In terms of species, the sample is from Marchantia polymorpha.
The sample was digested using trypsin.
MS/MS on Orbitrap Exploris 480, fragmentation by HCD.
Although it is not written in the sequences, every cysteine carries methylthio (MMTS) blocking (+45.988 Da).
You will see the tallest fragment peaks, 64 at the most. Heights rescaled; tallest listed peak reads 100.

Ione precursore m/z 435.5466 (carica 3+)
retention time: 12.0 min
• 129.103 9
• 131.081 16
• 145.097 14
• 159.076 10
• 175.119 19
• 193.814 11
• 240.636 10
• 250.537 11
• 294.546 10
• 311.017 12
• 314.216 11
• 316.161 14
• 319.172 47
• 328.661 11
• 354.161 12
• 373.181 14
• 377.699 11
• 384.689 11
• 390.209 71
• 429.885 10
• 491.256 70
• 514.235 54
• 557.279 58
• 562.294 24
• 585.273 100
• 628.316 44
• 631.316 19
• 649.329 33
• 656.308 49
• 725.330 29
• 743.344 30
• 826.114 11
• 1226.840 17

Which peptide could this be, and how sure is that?
RGEGGGAASATAGSR (prob. 99%)

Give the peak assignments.
131.081: AS-CO internal, 159.076: AS internal, 175.119: y1, 316.161: y7-H2O²⁺, 319.172: y3, 328.661: b8²⁺, 373.181: y4-NH3, 390.209: y4, 491.256: y5, 514.235: b6, 557.279: a7, 562.294: y6, 585.273: b7, 628.316: a8, 631.316: y7-H2O, 649.329: y7, 656.308: b8, 725.330: b9-H2O, 743.344: b9